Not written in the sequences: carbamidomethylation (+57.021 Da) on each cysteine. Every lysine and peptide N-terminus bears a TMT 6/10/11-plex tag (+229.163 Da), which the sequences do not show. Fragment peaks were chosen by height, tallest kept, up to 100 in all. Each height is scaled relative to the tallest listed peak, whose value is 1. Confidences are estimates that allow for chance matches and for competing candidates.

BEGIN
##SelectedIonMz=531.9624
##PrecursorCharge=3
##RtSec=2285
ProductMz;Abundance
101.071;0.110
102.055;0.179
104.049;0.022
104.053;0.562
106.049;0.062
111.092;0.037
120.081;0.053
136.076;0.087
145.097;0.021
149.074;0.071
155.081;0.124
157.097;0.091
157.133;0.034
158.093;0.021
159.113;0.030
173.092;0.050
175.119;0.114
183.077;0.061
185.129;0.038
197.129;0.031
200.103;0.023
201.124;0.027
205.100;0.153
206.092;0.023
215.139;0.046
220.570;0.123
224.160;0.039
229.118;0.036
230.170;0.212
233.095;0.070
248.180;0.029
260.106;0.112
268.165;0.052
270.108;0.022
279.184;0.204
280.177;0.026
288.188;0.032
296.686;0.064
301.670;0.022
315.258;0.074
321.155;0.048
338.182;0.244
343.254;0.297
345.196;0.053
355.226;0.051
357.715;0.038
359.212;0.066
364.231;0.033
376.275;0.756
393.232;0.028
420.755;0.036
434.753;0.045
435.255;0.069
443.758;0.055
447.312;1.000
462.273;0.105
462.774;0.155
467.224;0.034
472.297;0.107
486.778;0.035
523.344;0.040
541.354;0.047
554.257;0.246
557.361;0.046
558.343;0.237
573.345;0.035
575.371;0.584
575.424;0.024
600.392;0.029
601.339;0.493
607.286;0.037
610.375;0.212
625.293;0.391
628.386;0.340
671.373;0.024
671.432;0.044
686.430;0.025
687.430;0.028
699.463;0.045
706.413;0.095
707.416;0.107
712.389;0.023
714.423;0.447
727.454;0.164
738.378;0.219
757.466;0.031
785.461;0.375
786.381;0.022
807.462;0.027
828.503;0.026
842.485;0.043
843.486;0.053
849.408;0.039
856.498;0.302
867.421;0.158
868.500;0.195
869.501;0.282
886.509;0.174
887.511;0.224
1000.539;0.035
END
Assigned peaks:
* 175.119 = y1 +R
* 338.182 = y2 +Y
* 467.224 = y3 +E
* 554.257 = y4 +S
* 625.293 = y5 +A
* 738.378 = y6 +I
* 867.421 = y7 +E
* 343.254 = b1 +I
* 541.354 = b3 +PT
* 628.386 = b4 +S
* 727.454 = b5 +V
* 856.498 = b6 +E
* 158.093 = y1-NH3
* 321.155 = y2-NH3
* 607.286 = y5-H2O
* 849.408 = y7-H2O
* 523.344 = b3-H2O
* 610.375 = b4-H2O
* 315.258 = a1
* 600.392 = a4
* 699.463 = a5
* 828.503 = a6
* 102.055 = imm E
* 136.076 = imm Y
* 230.170 = intact tag
Putative peptide: IPTSVEIASEYR
Estimated confidence: 99%
PTMs: only the fixed ones
Theoretical neutral mass: 1592.8613 Da
Error: +2.6 ppm
Explained intensity: 29%
Bonds covered: 10 of 11
Protein match: Glutamine--fructose-6-phosphate aminotransferase [isomerizing] (glmS, A0ABX6NHY8)
Organism: Oceanidesulfovibrio marinus
Measured neutral mass: 1592.865 Da
Residues the ladder does not order: P2-T3
Likely co-fragmented peptide: ELELATMQAK/3 at m/z 531.31, with y1 376.275, y2 447.312, b2 472.297, y3 575.371, b3 601.339, y4 706.413, b4 714.423, b5 785.461, y5 807.462, b6 886.509

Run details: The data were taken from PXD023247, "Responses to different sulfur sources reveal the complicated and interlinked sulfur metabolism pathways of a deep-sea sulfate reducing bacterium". This one is from Oceanidesulfovibrio marinus. Proteins were subjected to digestion with trypsin. The fragmentation method was HCD, and the measurements were made on Q Exactive Plus.